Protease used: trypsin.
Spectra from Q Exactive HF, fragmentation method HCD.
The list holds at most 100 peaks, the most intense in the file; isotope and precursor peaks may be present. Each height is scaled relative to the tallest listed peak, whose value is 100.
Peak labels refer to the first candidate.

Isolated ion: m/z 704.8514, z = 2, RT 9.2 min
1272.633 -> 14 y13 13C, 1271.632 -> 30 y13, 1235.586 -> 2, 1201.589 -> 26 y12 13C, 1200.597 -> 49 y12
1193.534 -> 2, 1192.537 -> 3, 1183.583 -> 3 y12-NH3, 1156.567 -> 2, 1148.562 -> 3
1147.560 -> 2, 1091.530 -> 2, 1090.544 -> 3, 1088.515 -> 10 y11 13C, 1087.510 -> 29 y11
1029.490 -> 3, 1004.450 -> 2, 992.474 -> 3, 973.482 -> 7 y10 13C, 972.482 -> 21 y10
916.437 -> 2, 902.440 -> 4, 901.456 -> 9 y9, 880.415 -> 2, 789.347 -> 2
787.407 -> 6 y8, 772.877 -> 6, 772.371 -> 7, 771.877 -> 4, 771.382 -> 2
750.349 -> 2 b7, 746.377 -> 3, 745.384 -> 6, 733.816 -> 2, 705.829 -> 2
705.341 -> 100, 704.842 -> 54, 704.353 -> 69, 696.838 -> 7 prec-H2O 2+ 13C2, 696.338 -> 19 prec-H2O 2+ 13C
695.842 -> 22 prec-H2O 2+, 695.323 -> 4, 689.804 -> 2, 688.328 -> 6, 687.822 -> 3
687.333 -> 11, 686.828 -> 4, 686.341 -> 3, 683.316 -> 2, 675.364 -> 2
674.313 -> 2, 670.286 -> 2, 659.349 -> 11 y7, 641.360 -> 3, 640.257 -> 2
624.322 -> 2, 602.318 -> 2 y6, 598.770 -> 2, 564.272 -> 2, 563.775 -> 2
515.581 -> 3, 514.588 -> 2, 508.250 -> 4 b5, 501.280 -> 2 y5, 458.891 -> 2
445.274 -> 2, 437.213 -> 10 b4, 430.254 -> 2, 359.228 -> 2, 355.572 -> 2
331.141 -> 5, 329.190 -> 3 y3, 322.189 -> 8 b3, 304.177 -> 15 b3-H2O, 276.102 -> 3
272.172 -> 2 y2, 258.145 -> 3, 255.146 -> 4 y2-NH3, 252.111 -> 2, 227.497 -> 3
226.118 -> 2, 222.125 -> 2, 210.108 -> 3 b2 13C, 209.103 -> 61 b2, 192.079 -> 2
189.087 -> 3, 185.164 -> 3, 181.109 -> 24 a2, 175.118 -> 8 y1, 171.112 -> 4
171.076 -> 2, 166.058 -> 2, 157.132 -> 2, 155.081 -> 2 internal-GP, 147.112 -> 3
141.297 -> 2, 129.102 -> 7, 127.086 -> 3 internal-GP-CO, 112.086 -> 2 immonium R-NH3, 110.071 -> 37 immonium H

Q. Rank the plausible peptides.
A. HALDANQGTATGPR (confident)